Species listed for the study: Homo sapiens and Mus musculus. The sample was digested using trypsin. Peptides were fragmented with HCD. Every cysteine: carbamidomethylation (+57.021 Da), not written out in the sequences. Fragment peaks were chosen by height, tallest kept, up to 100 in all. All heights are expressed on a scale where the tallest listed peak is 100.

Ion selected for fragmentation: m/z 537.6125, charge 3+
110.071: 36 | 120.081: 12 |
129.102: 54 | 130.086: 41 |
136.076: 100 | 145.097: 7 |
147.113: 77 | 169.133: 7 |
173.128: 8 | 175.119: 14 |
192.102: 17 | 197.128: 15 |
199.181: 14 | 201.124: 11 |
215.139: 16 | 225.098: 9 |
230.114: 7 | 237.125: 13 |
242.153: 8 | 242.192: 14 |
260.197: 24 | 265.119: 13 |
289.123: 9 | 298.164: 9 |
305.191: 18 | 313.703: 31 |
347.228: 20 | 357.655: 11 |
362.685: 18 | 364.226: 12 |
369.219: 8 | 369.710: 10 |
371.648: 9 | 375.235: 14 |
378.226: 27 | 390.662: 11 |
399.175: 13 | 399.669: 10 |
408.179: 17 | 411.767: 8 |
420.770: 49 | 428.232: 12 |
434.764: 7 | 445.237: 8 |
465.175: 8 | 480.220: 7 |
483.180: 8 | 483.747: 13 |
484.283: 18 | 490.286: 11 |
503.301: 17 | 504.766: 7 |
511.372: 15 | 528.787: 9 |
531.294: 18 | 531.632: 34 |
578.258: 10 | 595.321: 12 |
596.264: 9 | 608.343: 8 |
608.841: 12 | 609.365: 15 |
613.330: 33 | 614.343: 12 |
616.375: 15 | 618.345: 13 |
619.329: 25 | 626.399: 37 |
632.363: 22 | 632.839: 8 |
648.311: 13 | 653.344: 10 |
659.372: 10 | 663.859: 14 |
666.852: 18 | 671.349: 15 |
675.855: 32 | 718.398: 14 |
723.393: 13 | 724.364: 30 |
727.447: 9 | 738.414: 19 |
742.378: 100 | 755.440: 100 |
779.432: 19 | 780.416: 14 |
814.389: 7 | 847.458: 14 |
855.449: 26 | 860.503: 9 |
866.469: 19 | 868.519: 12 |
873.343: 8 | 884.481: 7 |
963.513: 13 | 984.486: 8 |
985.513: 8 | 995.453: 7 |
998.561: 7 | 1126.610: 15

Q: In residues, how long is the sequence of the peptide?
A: 15 amino acid residues.

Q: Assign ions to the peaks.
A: [(175.119, "y1"), (375.235, "y3"), (503.301, "y4"), (616.375, "y5"), (779.432, "y6"), (866.469, "y7"), (963.513, "y8"), (480.220, "b5"), (648.311, "b7"), (995.453, "b10"), (814.389, "b9-H2O"), (110.071, "Imm-H"), (136.076, "Imm-Y")]

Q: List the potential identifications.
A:
1) SPAHSPAPSYLQSLR (0.99)
Apparently also in the isolation window: KRILDEIEEHSIK [z=3] - y1 147.113, y2 260.197, y3 347.228, y4 484.283, b4 511.372, y5 613.330, b5 626.399, b6 755.440, y7 855.449, b7 868.519, b9 1126.610